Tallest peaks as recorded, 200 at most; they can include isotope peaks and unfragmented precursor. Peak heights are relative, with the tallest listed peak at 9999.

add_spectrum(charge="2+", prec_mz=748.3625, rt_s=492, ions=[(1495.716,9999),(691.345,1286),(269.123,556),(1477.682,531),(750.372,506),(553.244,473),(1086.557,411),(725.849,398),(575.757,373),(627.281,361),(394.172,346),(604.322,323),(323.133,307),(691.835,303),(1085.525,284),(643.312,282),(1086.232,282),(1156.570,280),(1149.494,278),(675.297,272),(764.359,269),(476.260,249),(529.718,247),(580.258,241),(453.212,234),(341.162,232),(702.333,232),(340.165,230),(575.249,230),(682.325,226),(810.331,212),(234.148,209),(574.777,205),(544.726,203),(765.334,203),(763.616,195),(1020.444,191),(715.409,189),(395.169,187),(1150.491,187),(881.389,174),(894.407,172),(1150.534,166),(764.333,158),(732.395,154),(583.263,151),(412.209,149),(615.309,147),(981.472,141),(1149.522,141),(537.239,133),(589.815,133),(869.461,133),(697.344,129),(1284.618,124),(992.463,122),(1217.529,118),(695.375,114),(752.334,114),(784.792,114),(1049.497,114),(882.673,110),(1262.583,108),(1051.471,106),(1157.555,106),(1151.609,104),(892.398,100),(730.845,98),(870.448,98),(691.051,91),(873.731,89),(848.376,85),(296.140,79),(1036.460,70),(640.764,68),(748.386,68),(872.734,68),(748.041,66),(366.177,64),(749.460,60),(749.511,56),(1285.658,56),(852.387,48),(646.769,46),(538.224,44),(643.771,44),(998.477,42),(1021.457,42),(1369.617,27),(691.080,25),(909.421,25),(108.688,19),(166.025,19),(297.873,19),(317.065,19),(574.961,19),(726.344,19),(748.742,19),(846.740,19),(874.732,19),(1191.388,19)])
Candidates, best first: {"[+57.0215]-GPGAASEHQQEISK": "high, 85%"}
Mods: carbamidomethylation on the N-terminus
Elemental formula: C61H98N20O24
Theoretical neutral mass: 1494.7063 Da
Mass error: +2.8 ppm
Explained intensity: 59%
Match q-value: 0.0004
Protein match: Serine/threonine-protein kinase MRCK beta (Cdc42bpb, Q7TT50)
Residues: 672-685
Protein's organism: Mus musculus
Observed mass: 1494.710 Da
Residues the ladder does not order: none
Peak labels: 234.148 = y2 | 604.322 = y5 | 732.395 = y6 | 869.461 = y7 | 998.477 = y8 | 1085.525 = y9 | 1156.570 = y10 | 1284.618 = y12 | 691.345 = y13(2+) | 269.123 = b3 | 340.165 = b4 | 627.281 = b7 | 764.333 = b8 | 892.398 = b9 | 1020.444 = b10 | 1149.494 = b11 | 575.249 = b11(2+) | 1262.583 = b12 | 675.297 = b13(2+) | 981.472 = y8-17 | 682.325 = y13-18(2+) | 992.463 = a10 | 1495.716 = parent | 395.169 = int(EHQ) | 1150.491 = b11 13C

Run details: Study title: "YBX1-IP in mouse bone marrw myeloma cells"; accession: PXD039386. The sample under study is from Mus musculus. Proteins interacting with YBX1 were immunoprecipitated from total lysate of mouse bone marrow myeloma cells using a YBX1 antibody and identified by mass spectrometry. Cell lysis, YBX1 immunoprecipitation, SDS-PAGE, in-gel reduction (DTT), alkylation (iodoacetamide) and trypsin digestion, peptide extraction with acetonitrile/formic acid; LC-MS/MS on Q Exactive HF. Enzymatic digestion was performed using trypsin. Instrument and fragmentation method: Q Exactive HF, CID.